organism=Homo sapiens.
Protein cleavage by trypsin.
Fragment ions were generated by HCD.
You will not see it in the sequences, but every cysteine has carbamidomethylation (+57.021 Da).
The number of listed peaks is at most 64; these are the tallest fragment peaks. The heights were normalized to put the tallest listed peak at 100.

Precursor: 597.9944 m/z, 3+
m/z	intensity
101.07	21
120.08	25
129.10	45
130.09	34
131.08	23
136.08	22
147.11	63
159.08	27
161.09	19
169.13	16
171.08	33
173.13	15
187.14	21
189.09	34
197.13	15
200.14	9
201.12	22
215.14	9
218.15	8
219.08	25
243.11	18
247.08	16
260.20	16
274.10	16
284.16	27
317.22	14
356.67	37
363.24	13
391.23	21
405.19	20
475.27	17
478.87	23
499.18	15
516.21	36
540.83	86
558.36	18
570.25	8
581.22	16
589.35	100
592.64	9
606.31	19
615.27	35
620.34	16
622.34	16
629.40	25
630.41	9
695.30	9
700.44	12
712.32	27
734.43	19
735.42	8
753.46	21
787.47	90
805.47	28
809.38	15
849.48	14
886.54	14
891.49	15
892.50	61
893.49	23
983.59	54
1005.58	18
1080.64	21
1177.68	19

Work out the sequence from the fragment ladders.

Precursor (3+) at m/z 597.9944: neutral mass 1790.961 Da.

y series, C-terminal end first, starting from the mass of water plus a proton (19.018):
y1 147.11: +128.09 = K
y2 260.20: +113.09 = L/I
y3 317.22: +57.02 = G
y5 558.36: +241.14 = a mass that would fit L/I + Q
y6 629.40: +71.04 = A
y7 700.44: +71.04 = A
y8 787.47: +87.03 = S
y9 886.54: +99.07 = V
y10 983.59: +97.05 = P
y11 1080.64: +97.05 = P
The whole peptide (MH+) lies 711.33 above the last y ion, matching an open gap

b series, N-terminal end first, starting from the mass of a proton (1.007):
b2 159.08: +158.07 = a mass that would fit A + S, or G + T
b3 274.10: +115.02 = D
b5 516.21: +242.11 = a mass that would fit E + L/I, or N + Q
b6 615.27: +99.06 = V
b7 712.32: +97.05 = P
b8 809.38: +97.06 = P

Reading, N- to C-terminus: (158.07 Da)D(242.11 Da)VPPPVSAA(241.14 Da)GLK (unresolved stretches are given as masses). L is written for L/I.

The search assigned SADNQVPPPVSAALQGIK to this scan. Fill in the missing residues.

158.07: SA, 158.069 by calculation
242.11: NQ, 242.102 by calculation
241.14: LQ, 241.143 by calculation
Peptide mass: 1790.953 Da (calculated).

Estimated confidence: confident
Labelled peaks:
* 101.07 = imm Q
* 129.10 = y_1-H2O
* 130.09 = y_1-NH3
* 131.08 = a_2
* 147.11 = y_1
* 159.08 = b_2
* 169.13 = internal VP-CO
* 197.13 = internal VP
* 243.11 = internal NQ
* 260.20 = y_2
* 274.10 = b_3
* 284.16 = internal PVS
* 317.22 = y_3
* 391.23 = internal VPPP
* 499.18 = b_5-NH3
* 516.21 = b_5
* 540.83 = y_11++
* 558.36 = y_5
* 589.35 = y_12++
* 615.27 = b_6
* 629.40 = y_6
* 695.30 = b_7-NH3
* 700.44 = y_7
* 712.32 = b_7
* 787.47 = y_8
* 809.38 = b_8
* 886.54 = y_9
* 983.59 = y_10
* 1080.64 = y_11